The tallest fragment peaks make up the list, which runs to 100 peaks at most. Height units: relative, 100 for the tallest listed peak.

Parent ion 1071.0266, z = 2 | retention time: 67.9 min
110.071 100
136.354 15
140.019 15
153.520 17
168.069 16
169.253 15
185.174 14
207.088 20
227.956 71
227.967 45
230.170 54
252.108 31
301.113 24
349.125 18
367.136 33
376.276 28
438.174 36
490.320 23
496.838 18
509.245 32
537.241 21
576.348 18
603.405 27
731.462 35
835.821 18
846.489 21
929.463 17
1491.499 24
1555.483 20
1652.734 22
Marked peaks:
- H immonium, 110.071
- cleaved tag, 230.170
- b4, 438.174
- y4, 731.462
- b3, 367.136
- a5, 509.245
- b2, 252.108
- y1, 376.276
- y3, 603.405
- NDA internal, 301.113
- y2, 490.320
- b5, 537.241
- y5, 846.489
- b3-H2O, 349.125
ID: HNDAVAEMAEQVDQLNK[+229.1629]
Match confidence: very strong, 99%
Formula: C86[13C]4H146N25[15N]O32S
Mass error: -1.6 ppm
Bond coverage: 9 of 16
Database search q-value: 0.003
Neutral mass: 2140.039 Da
Stretches of unproven order: H1-N2, A6-V12

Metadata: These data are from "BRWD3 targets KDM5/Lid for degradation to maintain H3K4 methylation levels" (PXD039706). The material is from Drosophila melanogaster. Sample conditions: material: embryos; time: 18-24 h after egg laying; extract: anti-HA immunoprecipitation; mixed conditions: BRWD3-HA IP and Oregon-R control IP, 3 replicates each. Digestion protease: trypsin. Data were collected with HCD fragmentation on Orbitrap Fusion.